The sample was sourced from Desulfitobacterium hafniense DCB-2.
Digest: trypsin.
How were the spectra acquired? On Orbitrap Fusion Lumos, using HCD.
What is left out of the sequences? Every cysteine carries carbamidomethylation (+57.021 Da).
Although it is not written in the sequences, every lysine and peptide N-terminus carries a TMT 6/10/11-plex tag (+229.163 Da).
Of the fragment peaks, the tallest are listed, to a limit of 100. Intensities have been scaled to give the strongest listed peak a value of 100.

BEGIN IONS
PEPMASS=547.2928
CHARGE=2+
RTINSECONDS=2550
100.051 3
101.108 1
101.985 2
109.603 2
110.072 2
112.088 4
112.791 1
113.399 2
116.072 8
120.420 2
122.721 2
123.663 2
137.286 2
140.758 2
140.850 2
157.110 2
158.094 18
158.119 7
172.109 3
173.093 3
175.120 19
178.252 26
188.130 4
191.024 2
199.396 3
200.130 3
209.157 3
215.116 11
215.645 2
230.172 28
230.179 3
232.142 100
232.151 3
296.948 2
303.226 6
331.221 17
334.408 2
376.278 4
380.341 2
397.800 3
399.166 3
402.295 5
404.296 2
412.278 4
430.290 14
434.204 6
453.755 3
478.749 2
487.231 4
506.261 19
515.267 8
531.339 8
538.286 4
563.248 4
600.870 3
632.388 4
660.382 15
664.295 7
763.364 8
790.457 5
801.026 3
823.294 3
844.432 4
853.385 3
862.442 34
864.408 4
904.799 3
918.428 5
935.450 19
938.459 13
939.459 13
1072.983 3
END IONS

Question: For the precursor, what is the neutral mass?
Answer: Using (m/z − 1.00728) × 2, the mass is 1092.571 Da.

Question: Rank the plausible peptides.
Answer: TVTESDGR
Estimated probability: 0.99

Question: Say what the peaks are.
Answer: 112.09 = Imm-R-NH3, 157.11 = y1-H2O, 158.09 = y1-NH3, 175.12 = y1, 215.12 = y2-NH3, 230.17 = tag ion, 232.14 = y2, 303.23 = a1, 331.22 = b1, 402.30 = a2, 412.28 = b2-H2O, 430.29 = b2, 434.20 = y4, 531.34 = b3, 538.29 = precursor-H2O++, 563.25 = y5, 632.39 = a4, 660.38 = b4, 664.30 = y6, 763.36 = y7, 844.43 = b6-H2O, 862.44 = b6

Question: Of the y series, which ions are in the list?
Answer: y1, y2, y4, y5, y6 and y7.

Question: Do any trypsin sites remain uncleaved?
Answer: No missed cleavages.